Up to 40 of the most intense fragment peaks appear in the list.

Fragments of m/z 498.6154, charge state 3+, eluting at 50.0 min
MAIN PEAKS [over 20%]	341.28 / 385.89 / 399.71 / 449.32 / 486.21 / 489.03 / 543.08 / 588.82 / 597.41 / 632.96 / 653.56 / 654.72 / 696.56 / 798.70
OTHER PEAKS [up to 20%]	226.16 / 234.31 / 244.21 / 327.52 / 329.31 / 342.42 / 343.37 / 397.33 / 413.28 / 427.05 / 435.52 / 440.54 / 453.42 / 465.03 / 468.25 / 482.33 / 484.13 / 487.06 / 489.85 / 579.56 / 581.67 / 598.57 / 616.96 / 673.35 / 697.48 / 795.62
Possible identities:
1. TKDRIALVEAYSK (0.99)
Modifications: none
Elemental formula: C66H112N18O21
Calculated monoisotopic mass: 1492.8249 Da
Matched intensity: 38%
Cleavages seen: 6 of 12
Protein match: Aconitate hydratase (acnA, A0A2Z4YH97)
Location: 336-348
Taxon: Rhizobium leguminosarum
Measured neutral mass: 1492.824 Da
Order taken from the database: T1-K2, D3-L7, S12-K13
Assigned peaks:
234.31 y2 +SK
397.33 y3 +Y
468.25 y4 +A
597.41 y5 +E
696.56 y6 +V
632.96 y11++
798.70 b7
449.32 b8++ +V
598.57 y5 isotope
697.48 y6 isotope

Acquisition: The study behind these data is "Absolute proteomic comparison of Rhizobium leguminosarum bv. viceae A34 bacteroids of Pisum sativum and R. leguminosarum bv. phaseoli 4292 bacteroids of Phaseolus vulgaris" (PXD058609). Recorded for this sample: material: root nodule bacteroids. Proteins were subjected to digestion with trypsin. Note that the data were acquired on LTQ Orbitrap with CID fragmentation. Fragment m/z values are accurate only to about 0.5.